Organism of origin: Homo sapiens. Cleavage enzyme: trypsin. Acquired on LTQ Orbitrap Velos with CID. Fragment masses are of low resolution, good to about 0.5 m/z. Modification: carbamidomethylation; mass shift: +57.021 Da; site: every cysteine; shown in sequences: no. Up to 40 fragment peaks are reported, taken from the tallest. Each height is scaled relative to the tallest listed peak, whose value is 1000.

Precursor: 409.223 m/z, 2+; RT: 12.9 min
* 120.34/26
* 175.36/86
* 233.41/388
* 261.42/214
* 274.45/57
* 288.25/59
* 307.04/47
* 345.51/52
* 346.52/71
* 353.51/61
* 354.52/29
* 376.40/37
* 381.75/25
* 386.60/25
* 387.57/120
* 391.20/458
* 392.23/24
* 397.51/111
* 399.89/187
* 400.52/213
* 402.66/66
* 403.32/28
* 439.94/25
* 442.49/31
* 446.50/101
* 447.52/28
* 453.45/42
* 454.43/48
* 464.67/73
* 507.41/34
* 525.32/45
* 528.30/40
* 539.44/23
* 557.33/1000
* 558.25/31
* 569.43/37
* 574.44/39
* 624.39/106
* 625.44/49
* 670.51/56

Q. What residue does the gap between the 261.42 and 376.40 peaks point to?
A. The gap equals 114.98 and corresponds to aspartate (D), which has a residue mass of 115.03.

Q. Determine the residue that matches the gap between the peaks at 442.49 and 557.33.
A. The gap comes to 114.84. The residue that fits is aspartate (D), residue mass 115.03.

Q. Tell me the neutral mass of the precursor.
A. The expression (m/z − 1.00728) × 2 evaluates to 816.431 Da.

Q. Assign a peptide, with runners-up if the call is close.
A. FIDTTSK[Label:13C(6)], 85%

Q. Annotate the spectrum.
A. a2 at 233.41, b2 at 261.42, b3 at 376.40, precursor-H2O^2 at 400.52, y4 at 442.49, y5-H2O at 539.44, y5 at 557.33, y5 M+1 at 558.25, y6 at 670.51

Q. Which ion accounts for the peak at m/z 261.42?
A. At m/z 261.42 the ion is b2, which denotes the first 2 residues (FI), charge 1+.